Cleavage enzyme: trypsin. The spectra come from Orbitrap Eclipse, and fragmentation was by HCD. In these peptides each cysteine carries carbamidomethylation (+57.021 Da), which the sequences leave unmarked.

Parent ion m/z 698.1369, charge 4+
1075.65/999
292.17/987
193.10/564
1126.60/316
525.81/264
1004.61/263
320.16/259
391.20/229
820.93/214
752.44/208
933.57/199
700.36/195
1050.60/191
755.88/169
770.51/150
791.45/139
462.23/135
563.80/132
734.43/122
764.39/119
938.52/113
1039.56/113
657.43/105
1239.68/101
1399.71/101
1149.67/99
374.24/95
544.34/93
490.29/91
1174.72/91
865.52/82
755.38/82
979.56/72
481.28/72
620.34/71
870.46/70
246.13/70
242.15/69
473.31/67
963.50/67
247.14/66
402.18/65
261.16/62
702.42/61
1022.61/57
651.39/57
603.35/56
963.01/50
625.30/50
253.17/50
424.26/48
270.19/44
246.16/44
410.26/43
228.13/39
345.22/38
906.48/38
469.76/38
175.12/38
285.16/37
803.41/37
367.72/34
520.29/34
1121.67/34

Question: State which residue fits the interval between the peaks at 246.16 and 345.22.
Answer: A gap of 99.06 fits valine (V), residue mass 99.07.

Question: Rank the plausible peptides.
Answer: LRPNLGTLNAVLQCISTFGNFKVAR
Estimated probability: 0.99

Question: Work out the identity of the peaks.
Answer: 175.12 y1; 228.13 internal-NL; 242.15 internal-LQ; 246.16 y2; 253.17 b2-17; 270.19 b2; 285.16 internal-NLG; 345.22 y3; 367.72 y6^2+; 402.18 internal-LQC; 424.26 b8-18^2+; 469.76 y8^2+; 481.28 b4; 490.29 b9^2+; 520.29 y9^2+; 525.81 b10^2+; 563.80 y10^2+; 620.34 y11^2+; 651.39 b6; 700.36 y12^2+; 734.43 y6; 752.44 b7; 755.38 y13-18^2+; 755.88 y13-17^2+; 764.39 y13^2+; 791.45 y7; 820.93 y14^2+; 865.52 b8; 870.46 y15^2+; 938.52 y8; 963.01 y17^2+; 963.50 y17^2+ 13C; 979.56 b9; 1022.61 a10; 1039.56 y9; 1050.60 b10; 1121.67 a11; 1126.60 y10; 1149.67 b11; 1239.68 y11; 1399.71 y12

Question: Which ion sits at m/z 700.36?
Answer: Ion: y12^2+. m/z: 700.36. Corresponds to the last 12 residues (CISTFGNFKVAR), charge 2+.